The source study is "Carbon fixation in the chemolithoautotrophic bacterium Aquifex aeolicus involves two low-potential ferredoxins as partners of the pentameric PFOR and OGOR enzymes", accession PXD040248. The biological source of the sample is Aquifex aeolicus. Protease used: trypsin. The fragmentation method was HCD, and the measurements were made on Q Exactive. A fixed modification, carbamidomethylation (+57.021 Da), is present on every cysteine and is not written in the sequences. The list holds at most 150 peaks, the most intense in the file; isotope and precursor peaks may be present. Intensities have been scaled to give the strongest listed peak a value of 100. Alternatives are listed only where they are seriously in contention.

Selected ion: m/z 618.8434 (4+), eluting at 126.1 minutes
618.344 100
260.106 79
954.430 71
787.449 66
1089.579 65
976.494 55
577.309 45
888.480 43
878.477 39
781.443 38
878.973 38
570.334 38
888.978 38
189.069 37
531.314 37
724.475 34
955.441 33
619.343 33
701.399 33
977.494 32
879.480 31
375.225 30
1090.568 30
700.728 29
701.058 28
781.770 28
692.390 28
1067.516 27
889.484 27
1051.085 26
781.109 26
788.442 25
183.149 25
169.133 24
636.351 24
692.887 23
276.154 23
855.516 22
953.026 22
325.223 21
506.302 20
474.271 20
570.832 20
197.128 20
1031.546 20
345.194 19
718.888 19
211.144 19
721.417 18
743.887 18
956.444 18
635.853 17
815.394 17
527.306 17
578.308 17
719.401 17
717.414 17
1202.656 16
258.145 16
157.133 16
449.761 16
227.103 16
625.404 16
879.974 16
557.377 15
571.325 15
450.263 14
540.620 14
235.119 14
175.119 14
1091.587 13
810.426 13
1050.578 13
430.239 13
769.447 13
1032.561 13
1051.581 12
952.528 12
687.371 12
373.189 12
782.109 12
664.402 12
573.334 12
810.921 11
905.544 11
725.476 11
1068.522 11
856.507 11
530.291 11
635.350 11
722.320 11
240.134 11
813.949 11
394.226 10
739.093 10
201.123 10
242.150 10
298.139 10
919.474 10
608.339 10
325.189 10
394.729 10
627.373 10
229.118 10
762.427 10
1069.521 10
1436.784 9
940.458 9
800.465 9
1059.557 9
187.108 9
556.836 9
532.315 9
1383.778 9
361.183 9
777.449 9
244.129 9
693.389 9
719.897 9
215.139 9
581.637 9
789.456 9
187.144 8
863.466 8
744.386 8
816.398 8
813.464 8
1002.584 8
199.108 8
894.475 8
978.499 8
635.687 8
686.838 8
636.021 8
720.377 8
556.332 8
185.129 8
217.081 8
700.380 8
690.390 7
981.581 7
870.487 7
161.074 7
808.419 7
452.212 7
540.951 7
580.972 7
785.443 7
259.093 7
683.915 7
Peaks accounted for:
  276.154 y2 +EK
  375.225 y3 +V
  531.314 y5 +GV
  717.414 y7 +VS
  919.474 y9 +SD
  976.494 y10 +G
  1089.579 y11 +L
  1202.656 y12 +I
  1436.784 y14 +PH
  718.888 y14++
  888.480 y17++ +PEL
  952.528 y18++ +K
  635.350 y18+++
  700.728 y20+++ +PV
  781.109 y23+++ +GAL
  189.069 b2 +MG
  260.106 b3 +A
  373.189 b4 +L
  635.853 b12++
  1383.778 b13 +I
  692.390 b13++
  777.449 b15++ +LG
  878.477 b17++ +SD
  258.145 y2-H2O
  161.074 a2
  345.194 a4
  242.150 internal GAL
  244.129 internal VSG
  325.223 internal PVK
  664.402 internal PVKPEL
  532.315 y5 isotope
  635.687 y18+++ isotope
  636.021 y18+++ 2nd isotope
  636.351 b12++ isotope
  692.887 b13++ isotope
  693.389 b13++ 2nd isotope
  701.058 y20+++ isotope
  781.443 y23+++ isotope
  878.973 b17++ isotope
  879.480 b17++ 2nd isotope
  879.974 b17++ 3rd isotope
  888.978 y17++ isotope
  889.484 y17++ 2nd isotope
  953.026 y18++ isotope
  977.494 y10 isotope
  978.499 y10 2nd isotope
Match: MGALPVKPELPHILGSDVSGVVEK
ID confidence: very high
Modified residues: none; Calculated monoisotopic mass: 2471.3458 Da; Matched intensity: 40%; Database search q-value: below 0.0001; Protein match: Alcohol dehydrogenase (adh1, O67374); Location: 49-72; Protein's organism: Aquifex aeolicus; Measured neutral mass: 2471.344 Da; Order taken from the database: P5-V6, P8-L10, P11-H12, S16-D17, V18-S19, G20-V21, E23-K24